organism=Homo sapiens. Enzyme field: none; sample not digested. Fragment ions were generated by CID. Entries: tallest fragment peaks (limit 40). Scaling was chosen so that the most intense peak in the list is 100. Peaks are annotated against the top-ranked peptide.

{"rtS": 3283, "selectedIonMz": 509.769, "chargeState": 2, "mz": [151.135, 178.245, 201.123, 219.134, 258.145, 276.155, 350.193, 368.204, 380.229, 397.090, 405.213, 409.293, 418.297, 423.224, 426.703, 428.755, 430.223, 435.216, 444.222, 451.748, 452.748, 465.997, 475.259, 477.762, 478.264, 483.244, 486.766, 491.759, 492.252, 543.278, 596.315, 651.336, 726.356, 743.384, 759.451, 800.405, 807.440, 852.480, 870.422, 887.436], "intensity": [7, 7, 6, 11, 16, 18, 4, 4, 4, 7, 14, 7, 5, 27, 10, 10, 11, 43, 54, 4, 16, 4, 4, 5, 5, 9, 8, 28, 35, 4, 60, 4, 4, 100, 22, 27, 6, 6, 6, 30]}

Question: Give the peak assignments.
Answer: 219.13: y2; 276.16: y3; 423.22: y4; 651.34: y6; 807.44: y7; 452.75: y8^2+; 368.20: b3; 596.32: b5; 743.38: b6; 800.41: b7; 887.44: b8; 444.22: b8^2+; 201.12: y2-H2O; 258.15: y3-H2O; 405.21: y4-H2O; 350.19: b3-H2O; 726.36: b6-NH3; 435.22: b8-H2O^2+

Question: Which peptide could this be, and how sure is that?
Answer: NPRDLFGSL
Confidence: high

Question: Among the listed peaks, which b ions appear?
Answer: b3, b5, b6, b7 and b8.

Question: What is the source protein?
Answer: Lipid transferase CIDEB (CIDEB, Q9UHD4), residues 142 to 150.

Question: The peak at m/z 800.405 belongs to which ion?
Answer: The m/z 800.405 peak is b7, meaning the first 7 residues (NPRDLFG), charge 1+.